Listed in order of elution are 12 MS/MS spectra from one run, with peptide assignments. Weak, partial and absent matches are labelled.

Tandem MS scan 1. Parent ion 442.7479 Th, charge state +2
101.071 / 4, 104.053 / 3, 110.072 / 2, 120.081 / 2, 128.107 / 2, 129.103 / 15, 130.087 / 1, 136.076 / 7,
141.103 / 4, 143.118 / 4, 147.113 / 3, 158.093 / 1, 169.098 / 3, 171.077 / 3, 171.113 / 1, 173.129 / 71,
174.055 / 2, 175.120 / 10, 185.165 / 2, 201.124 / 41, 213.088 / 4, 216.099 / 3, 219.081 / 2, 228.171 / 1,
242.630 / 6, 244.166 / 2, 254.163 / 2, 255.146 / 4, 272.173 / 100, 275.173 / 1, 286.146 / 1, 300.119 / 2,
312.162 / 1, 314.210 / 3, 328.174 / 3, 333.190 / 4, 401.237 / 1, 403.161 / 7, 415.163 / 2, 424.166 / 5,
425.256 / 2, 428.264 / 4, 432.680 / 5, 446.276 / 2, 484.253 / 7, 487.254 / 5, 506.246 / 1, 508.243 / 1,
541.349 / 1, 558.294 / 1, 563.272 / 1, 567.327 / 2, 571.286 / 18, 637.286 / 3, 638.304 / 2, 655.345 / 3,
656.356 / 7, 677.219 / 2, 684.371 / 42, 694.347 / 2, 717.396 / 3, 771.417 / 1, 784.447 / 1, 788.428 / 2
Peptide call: TVISPDPR (very high, 99%)
Chemical formula: C38H65N11O13
Calculated mass: 883.4763 Da
Precursor mass error: +5.6 ppm
Matched peaks:
- y1, 175.120
- y2, 272.173
- y4, 484.253
- y4++, 242.630
- y5, 571.286
- y5++, 286.146
- y6, 684.371
- b2, 201.124
- b3, 314.210
- b4, 401.237
- y1-NH3, 158.093
- y2-H2O, 254.163
- y2-NH3, 255.146
- a2, 173.129
- PD internal, 213.088
- SPD internal, 300.119

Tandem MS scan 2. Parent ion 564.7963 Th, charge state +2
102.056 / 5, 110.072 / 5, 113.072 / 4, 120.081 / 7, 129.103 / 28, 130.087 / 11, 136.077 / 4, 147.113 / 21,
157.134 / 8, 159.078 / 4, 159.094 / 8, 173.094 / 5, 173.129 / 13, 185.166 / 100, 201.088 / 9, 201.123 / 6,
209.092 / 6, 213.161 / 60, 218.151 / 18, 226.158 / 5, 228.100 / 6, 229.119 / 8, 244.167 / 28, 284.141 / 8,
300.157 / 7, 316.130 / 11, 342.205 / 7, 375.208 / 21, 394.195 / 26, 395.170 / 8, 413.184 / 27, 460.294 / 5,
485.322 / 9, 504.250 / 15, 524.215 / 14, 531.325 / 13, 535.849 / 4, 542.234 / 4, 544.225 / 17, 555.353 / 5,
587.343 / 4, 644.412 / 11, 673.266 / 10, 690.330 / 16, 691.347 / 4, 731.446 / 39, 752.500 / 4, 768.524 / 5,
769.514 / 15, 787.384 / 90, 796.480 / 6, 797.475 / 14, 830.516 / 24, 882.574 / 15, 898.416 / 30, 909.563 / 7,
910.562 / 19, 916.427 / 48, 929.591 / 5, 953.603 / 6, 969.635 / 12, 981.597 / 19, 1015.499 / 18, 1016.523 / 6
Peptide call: IVEPWEMPK (very high, 99%)
Chemical formula: C53H81N11O14S
Calculated mass: 1127.5685 Da
Precursor mass error: +8.4 ppm
Matched peaks:
- y1, 147.113
- y2, 244.167
- y3, 375.208
- y4, 504.250
- y5, 690.330
- y6, 787.384
- y6++, 394.195
- y7, 916.427
- y8, 1015.499
- b2, 213.161
- b3, 342.205
- y1-H2O, 129.103
- y1-NH3, 130.087
- y2-H2O, 226.158
- y7-H2O, 898.416
- a2, 185.166
- VE-CO internal, 201.123
- VE internal, 229.119
- PW internal, 284.141
- WE internal, 316.130
- EPW-H2O internal, 395.170
- EPW internal, 413.184
- PWEM internal, 544.225
- imm. E, 102.056
- imm. W, 159.094
Further peaks fit a co-eluting peptide: EAVVSLAATLR, charge 2, m/z 565.34; its peaks: b2 201.088, b3 300.157, y5 531.325, y6 644.412, y7 731.446, y8 830.516

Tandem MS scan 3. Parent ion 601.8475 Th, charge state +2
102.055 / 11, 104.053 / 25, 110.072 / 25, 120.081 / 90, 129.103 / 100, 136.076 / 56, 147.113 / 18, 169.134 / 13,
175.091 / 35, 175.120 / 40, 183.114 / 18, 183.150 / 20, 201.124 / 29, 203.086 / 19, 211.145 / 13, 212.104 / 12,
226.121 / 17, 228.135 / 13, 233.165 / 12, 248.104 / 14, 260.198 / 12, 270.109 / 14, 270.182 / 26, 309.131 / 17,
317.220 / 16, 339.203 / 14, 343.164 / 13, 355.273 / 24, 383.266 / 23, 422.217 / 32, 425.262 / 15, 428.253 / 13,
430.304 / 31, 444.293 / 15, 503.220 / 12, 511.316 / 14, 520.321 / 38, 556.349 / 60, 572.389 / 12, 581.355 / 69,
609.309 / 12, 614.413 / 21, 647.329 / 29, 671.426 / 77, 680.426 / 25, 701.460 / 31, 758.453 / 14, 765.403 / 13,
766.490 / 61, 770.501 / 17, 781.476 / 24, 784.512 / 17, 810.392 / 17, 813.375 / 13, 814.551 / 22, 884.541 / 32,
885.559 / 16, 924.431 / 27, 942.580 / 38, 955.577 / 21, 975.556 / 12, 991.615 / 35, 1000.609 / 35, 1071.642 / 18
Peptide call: MAGELSAGLIIK (high, 90%)
Chemical formula: C53H95N13O16S
Calculated mass: 1201.6740 Da
Precursor mass error: +5.3 ppm
Matched peaks:
- y1, 147.113
- y2, 260.198
- y7, 701.460
- y8, 814.551
- y10, 1000.609
- y11, 1071.642
- b2, 203.086
- y1-H2O, 129.103
- y3-H2O, 355.273
- a2, 175.091
- imm. E, 102.055
- imm. M, 104.053
Further peaks fit a co-eluting peptide: NGHIPGAYNIPLPQLAK, charge 3, m/z 601.67; its peaks: b3 309.131, b4 422.217, y5 556.349, b7 647.329, y7 766.490, b8 810.392, b9 924.431

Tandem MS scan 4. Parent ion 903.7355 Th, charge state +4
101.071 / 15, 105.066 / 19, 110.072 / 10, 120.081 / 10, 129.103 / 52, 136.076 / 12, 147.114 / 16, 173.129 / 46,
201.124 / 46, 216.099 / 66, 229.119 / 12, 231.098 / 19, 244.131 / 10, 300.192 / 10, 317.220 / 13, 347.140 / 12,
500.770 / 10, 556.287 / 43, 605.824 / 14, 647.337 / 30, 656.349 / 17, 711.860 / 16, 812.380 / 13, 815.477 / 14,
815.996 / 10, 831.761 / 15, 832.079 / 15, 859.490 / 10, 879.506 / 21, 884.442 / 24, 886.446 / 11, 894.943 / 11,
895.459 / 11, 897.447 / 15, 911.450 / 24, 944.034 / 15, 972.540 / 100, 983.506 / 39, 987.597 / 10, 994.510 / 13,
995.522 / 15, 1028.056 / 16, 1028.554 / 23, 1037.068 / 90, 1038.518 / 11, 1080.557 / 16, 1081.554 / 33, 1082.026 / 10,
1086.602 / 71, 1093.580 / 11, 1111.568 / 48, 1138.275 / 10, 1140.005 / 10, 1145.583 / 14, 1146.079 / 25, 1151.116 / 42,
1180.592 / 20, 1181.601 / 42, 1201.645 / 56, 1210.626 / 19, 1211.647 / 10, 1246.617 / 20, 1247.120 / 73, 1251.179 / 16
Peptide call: SLVDKPEDVQVTEVEGEQTSVLELKVAKEDLGK (very high, 99%)
Chemical formula: C156H263N39O58
Calculated mass: 3610.8829 Da
Precursor mass error: +8.3 ppm
Matched peaks:
- y1, 147.114
- y3, 317.220
- y8, 859.490
- y9, 987.597
- y15++, 815.477
- y16++, 879.506
- y17++, 944.034
- y18++, 972.540
- y19++, 1037.068
- y20++, 1086.602
- y21++, 1151.116
- y22++, 1201.645
- y23++, 1251.179
- b2, 201.124
- b3, 300.192
- b8, 884.442
- b9, 983.506
- b10, 1111.568
- b10++, 556.287
- b11, 1210.626
- b11++, 605.824
- b12++, 656.349
- y1-H2O, 129.103
- y19-H2O++, 1028.056
- y19-NH3++, 1028.554
- b12-H2O++, 647.337
- b13-H2O++, 711.860
- a2, 173.129
- EV internal, 229.119
- TE internal, 231.098
- DK internal, 244.131
- imm. Q, 101.071

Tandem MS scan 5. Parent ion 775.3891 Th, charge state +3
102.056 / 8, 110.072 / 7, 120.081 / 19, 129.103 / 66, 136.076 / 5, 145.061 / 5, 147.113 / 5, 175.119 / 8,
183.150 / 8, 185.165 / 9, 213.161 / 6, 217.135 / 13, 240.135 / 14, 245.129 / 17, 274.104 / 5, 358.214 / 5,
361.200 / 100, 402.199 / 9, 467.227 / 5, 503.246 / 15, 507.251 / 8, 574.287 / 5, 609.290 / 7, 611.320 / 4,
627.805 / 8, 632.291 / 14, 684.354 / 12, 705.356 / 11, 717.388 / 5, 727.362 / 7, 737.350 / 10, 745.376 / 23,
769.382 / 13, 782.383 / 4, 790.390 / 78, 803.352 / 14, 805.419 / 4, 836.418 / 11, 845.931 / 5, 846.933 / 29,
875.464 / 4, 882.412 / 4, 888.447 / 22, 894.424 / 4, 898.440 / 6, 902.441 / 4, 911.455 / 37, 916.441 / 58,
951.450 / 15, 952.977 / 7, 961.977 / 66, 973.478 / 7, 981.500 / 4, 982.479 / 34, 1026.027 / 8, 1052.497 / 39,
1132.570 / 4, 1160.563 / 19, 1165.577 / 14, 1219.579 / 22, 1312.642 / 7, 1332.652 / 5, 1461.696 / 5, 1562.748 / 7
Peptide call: SGEKTELPVEGFAEAFRDWR (high, 90%)
Chemical formula: C104H154N28O33
Calculated mass: 2323.1233 Da
Precursor mass error: +9.5 ppm
Matched peaks:
- y1, 175.119
- y2, 361.200
- y10++, 627.805
- y13++, 790.390
- y14++, 846.933
- y15++, 911.455
- y16++, 961.977
- y17++, 1026.027
- y17+++, 684.354
- b2, 145.061
- b3, 274.104
- b4, 402.199
- b5, 503.246
- b6, 632.291
- b7, 745.376
- b18++, 982.479
- y13-NH3, 1562.748
- y15-H2O++, 902.441
- y16-H2O++, 952.977
- b7-H2O, 727.362
- b17-NH3++, 916.441
- b18-H2O++, 973.478
- p-H2O+++, 769.382
- imm. E, 102.056
- imm. F, 120.081
Further peaks fit a co-eluting peptide: ETERETGIPFITDVQDEFAK, charge 3, m/z 775.72; its peaks: y1 147.113, y5 609.290, y6 737.350, b7 803.352, y7 836.418, y8 951.450, y9 1052.497, b10 1160.563, y10 1165.577, y11 1312.642

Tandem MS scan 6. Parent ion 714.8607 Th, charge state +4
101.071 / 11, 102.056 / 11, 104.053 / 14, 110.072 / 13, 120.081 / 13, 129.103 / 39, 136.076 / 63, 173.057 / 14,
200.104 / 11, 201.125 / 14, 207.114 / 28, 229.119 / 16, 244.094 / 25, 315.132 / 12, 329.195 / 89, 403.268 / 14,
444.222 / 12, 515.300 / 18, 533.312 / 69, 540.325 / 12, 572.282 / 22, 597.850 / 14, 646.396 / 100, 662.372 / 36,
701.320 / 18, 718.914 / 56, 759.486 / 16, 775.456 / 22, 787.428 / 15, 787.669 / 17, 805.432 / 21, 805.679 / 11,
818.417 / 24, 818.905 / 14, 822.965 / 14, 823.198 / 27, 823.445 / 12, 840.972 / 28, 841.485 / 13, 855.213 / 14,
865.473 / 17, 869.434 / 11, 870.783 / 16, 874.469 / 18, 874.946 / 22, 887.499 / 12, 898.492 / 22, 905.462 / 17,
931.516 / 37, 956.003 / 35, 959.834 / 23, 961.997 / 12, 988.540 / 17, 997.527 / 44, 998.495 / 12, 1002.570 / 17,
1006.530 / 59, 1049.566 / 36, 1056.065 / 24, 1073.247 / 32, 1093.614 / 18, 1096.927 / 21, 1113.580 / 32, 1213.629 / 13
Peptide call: AYDNKEFQIIMDRLALAYEQDPGR (low, 60%)
Matched peaks:
- y3, 329.195
- y4, 444.222
- y5, 572.282
- y6, 701.320
- b14++, 869.434
- a2, 207.114
- imm. Q, 101.071
- imm. E, 102.056
- imm. M, 104.053
- imm. F, 120.081
- imm. Y, 136.076

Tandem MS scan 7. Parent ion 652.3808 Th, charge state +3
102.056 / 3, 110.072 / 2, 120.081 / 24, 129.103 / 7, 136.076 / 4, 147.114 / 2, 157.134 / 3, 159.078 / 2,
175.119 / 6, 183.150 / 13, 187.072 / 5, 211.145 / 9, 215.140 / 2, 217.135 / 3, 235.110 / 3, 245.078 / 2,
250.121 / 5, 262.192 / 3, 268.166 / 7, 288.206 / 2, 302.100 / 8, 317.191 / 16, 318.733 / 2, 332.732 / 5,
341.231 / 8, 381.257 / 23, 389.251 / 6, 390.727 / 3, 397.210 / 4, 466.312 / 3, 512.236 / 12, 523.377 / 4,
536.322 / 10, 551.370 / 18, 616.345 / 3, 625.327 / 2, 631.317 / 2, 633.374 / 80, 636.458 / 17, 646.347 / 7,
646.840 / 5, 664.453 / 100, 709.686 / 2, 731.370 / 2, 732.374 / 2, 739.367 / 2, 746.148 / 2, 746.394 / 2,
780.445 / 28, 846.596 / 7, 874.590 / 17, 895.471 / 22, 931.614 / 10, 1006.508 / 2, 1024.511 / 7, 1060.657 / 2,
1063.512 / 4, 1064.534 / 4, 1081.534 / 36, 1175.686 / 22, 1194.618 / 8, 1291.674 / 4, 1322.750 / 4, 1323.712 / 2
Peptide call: ALRPILPLGEDFPFTLR (very high, 99%)
Chemical formula: C93H147N23O23
Calculated mass: 1954.1040 Da
Precursor mass error: +8.5 ppm
Matched peaks:
- y1, 175.119
- y2, 288.206
- y3, 389.251
- y4, 536.322
- y5, 633.374
- y5++, 317.191
- y6, 780.445
- y6++, 390.727
- y7, 895.471
- y8, 1024.511
- y9, 1081.534
- y10, 1194.618
- y11, 1291.674
- y11++, 646.347
- b3, 341.231
- b5, 551.370
- b6, 664.453
- b6++, 332.732
- b7++, 381.257
- b8, 874.590
- b9, 931.614
- b9++, 466.312
- b10, 1060.657
- b11, 1175.686
- b12, 1322.750
- y5-NH3, 616.345
- y8-H2O, 1006.508
- a2, 157.134
- a5, 523.377
- a6, 636.458
- a8, 846.596
- GE-CO internal, 159.078
- PI-CO internal, 183.150
- GE internal, 187.072
- PI internal, 211.145
- TL internal, 215.140
- ED internal, 245.078
- PLG internal, 268.166
- GED internal, 302.100
- PLGE internal, 397.210
- PLGED internal, 512.236
- imm. E, 102.056
- imm. F, 120.081

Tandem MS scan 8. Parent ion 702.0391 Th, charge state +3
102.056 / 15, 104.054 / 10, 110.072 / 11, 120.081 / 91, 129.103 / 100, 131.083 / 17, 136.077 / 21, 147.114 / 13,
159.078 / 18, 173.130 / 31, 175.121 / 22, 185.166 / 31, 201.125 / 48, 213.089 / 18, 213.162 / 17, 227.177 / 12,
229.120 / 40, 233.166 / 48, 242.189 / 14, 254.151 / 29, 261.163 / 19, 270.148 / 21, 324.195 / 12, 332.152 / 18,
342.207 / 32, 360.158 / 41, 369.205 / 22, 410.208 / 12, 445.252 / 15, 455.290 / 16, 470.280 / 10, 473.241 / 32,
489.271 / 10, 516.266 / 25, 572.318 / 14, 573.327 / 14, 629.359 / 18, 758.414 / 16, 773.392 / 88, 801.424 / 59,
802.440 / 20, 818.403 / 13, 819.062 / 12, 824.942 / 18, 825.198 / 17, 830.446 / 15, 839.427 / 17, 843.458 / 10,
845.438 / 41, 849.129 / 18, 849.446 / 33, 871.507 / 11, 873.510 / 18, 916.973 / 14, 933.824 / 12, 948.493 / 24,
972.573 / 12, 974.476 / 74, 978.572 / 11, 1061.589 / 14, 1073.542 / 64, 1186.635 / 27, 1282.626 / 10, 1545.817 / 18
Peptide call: ASLSSLPDFLVESELFGHR (high, 90%)
Chemical formula: C95H146N24O30
Calculated mass: 2103.0637 Da
Precursor mass error: +15.1 ppm
Matched peaks:
- y1, 175.121
- y3, 369.205
- y5, 629.359
- y6, 758.414
- y7, 845.438
- y8, 974.476
- y9, 1073.542
- y10, 1186.635
- y13++, 773.392
- y16++, 916.973
- b2, 159.078
- b3-H2O, 254.151
- a2, 131.083
- LVE-H2O internal, 324.195
- LVE internal, 342.207
- PDF internal, 360.158
- LPDF internal, 473.241
- PDFLV internal, 572.318
- imm. E, 102.056
- imm. H, 110.072
- imm. F, 120.081

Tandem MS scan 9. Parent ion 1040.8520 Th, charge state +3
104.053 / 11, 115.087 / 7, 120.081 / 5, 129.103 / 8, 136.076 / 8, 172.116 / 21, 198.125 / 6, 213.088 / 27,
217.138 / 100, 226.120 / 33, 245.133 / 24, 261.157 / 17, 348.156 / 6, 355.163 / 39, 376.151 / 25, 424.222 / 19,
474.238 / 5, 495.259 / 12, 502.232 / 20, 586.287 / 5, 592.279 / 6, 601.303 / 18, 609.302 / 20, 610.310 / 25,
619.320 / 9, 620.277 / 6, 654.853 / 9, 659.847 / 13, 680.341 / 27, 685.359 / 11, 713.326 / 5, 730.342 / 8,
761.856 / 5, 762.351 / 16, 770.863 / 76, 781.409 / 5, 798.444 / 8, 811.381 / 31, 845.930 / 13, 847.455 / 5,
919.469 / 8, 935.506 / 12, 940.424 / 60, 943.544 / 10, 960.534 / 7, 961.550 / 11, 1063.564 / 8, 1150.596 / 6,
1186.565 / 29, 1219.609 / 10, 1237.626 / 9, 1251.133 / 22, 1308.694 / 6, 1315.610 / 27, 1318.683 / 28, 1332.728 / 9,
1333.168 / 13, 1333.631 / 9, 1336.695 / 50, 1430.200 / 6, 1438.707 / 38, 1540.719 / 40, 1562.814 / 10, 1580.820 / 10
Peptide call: MLPDYPLVLHGASSVPQEFVEMANAYGGK (high, 90%)
Chemical formula: C141H214N34O42S2
Calculated mass: 3119.5096 Da
Precursor mass error: +7.9 ppm
Matched peaks:
- y3, 261.157
- y4, 424.222
- y5, 495.259
- y6, 609.302
- y7, 680.341
- y8, 811.381
- y9, 940.424
- y11, 1186.565
- y12, 1315.610
- y14, 1540.719
- y14++, 770.863
- y24++, 1251.133
- y27++, 1438.707
- b2, 245.133
- b5, 620.277
- b15, 1580.820
- y1-H2O, 129.103
- y6-NH3, 592.279
- y13-H2O++, 713.326
- y14-H2O++, 761.856
- y14-NH3++, 762.351
- y27-NH3++, 1430.200
- b15-H2O, 1562.814
- a2, 217.138
- PQ-CO internal, 198.125
- PD internal, 213.088
- PQ internal, 226.120
- PQE internal, 355.163
- PDY internal, 376.151
- PQEF internal, 502.232
- PDYPL internal, 586.287
- PQEFV internal, 601.303
- PDYPLV internal, 685.359
- PQEFVE internal, 730.342
- imm. M, 104.053
- imm. F, 120.081
- imm. Y, 136.076

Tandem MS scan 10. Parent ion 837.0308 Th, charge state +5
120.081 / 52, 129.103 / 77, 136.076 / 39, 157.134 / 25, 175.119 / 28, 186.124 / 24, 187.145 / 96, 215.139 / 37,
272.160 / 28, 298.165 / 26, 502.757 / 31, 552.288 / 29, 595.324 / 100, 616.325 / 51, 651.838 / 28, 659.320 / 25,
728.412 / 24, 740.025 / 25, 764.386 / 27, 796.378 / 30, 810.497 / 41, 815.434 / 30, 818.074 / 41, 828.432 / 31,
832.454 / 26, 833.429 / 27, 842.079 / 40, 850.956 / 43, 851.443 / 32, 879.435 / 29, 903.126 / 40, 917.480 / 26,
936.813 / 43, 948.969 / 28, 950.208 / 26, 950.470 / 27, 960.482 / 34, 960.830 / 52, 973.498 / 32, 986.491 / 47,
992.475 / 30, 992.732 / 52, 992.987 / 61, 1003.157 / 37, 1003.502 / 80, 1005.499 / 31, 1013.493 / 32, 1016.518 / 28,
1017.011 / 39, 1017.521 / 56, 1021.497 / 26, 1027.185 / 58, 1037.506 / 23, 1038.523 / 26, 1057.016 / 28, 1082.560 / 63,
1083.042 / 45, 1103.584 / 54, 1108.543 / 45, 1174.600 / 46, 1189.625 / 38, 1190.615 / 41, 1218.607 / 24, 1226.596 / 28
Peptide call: LLDRFEETVAGAATALAPHHISHYLMEVAGALHSYYAR (high, 90%)
Chemical formula: C189H286N52O54S
Calculated mass: 4180.0953 Da
Precursor mass error: +5.3 ppm
Matched peaks:
- y1, 175.119
- y5, 659.320
- y6, 796.378
- y9, 1037.506
- y10, 1108.543
- y19+++, 740.025
- y21++, 1226.596
- y21+++, 818.074
- y23+++, 879.435
- y24+++, 903.126
- y25+++, 936.813
- y26+++, 960.482
- y28+++, 1003.157
- b8++, 502.757
- b9, 1103.584
- b9++, 552.288
- b10, 1174.600
- b11++, 616.325
- b12++, 651.838
- y11-H2O, 1189.625
- y11-NH3, 1190.615
- b8-H2O, 986.491
- b15-H2O++, 764.386
- b19-H2O++, 973.498
- p-H2O^5, 833.429
- TVA internal, 272.160
- imm. F, 120.081
- imm. Y, 136.076

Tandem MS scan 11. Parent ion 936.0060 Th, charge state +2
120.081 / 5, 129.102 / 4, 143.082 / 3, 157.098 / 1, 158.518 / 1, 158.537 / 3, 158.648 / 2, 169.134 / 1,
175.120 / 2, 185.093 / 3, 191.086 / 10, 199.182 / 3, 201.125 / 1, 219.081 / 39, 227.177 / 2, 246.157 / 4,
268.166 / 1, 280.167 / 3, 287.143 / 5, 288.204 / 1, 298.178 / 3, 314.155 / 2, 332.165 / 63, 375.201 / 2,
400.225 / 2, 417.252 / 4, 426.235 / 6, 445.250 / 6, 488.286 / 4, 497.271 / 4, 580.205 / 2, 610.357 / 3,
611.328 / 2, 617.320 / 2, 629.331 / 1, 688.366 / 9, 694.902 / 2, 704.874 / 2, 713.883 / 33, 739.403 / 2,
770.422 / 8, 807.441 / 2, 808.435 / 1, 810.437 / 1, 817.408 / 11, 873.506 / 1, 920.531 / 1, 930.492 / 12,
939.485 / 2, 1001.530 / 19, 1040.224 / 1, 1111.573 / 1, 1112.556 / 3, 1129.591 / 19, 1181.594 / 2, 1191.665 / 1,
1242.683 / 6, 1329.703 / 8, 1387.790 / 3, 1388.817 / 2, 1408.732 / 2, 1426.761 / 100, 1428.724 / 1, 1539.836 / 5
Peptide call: SMLLPSLQALEAELEAR (very high, 99%)
Chemical formula: C81H139N21O27S
Calculated mass: 1869.9870 Da
Precursor mass error: +5.6 ppm
Matched peaks:
- y1, 175.120
- y2, 246.157
- y3, 375.201
- y4, 488.286
- y6, 688.366
- y7, 817.408
- y8, 930.492
- y9, 1001.530
- y10, 1129.591
- y11, 1242.683
- y12, 1329.703
- y13, 1426.761
- y13++, 713.883
- y14, 1539.836
- y14++, 770.422
- b2, 219.081
- b3, 332.165
- b4, 445.250
- b6, 629.331
- y10-H2O, 1111.573
- y10-NH3, 1112.556
- y13-H2O++, 704.874
- b3-H2O, 314.155
- b6-H2O, 611.328
- a2, 191.086
- a4, 417.252
- PS-CO internal, 157.098
- PS internal, 185.093
- LL-CO internal, 199.182
- SL internal, 201.125
- LL internal, 227.177
- LPS-H2O internal, 280.167
- LPS internal, 298.178
- PSLQ internal, 426.235
- PSLQA internal, 497.271
- PSLQAL internal, 610.357

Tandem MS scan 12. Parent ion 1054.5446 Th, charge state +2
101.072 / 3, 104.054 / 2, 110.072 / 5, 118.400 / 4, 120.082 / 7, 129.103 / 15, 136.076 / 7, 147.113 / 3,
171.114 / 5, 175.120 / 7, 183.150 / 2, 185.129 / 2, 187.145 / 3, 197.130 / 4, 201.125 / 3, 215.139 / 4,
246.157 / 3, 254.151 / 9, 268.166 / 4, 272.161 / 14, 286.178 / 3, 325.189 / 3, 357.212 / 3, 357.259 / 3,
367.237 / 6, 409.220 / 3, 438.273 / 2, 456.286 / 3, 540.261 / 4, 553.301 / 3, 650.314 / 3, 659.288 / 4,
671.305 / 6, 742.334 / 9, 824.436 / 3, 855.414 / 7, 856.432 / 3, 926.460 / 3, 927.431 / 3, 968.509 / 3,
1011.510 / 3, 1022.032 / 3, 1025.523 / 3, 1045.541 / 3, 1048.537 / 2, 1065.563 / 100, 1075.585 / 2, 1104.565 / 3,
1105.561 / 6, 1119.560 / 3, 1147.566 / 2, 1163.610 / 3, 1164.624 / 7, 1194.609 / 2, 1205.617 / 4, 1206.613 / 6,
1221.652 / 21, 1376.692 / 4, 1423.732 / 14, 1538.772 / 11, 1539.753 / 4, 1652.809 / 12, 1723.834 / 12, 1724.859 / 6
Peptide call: VATIANDW[Oxidation]GVPLLAMMYAR (very high, 99%)
Chemical formula: C95H150N24O26S2
Calculated mass: 2107.0595 Da
Precursor mass error: +7.2 ppm
Matched peaks:
- y1, 175.120
- y2, 246.157
- y3, 409.220
- y4, 540.261
- y5, 671.305
- y6, 742.334
- y7, 855.414
- y8, 968.509
- y9, 1065.563
- y10, 1164.624
- y11, 1221.652
- y12, 1423.732
- y13, 1538.772
- y14, 1652.809
- y15, 1723.834
- b2, 171.114
- b3, 272.161
- b5, 456.286
- y9-NH3, 1048.537
- b3-H2O, 254.151
- b4-H2O, 367.237
- b5-H2O, 438.273
- b6-NH3, 553.301
- b9-NH3, 927.431
- b10-H2O, 1025.523
- p-H2O++, 1045.541
- IA internal, 185.129
- TI-CO internal, 187.145
- VP internal, 197.130
- TI internal, 215.139
- ATI-H2O internal, 268.166
- ATI internal, 286.178
- ATIA internal, 357.212
- imm. M, 104.054
- imm. Y, 136.076

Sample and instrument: Species in the dataset: Nitratidesulfovibrio vulgaris str. Hildenborough and Methanococcus maripaludis S2. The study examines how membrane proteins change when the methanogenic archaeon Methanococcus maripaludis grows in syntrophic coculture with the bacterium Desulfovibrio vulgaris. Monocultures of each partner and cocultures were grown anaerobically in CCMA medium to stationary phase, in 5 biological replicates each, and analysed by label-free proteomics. Experimental condition: material: whole cells; medium: CCMA medium, anaerobic, 37 °C; time: stationary phase. Proteins were digested with trypsin. Instrument used: Orbitrap Exploris 480. Fragmentation used: HCD.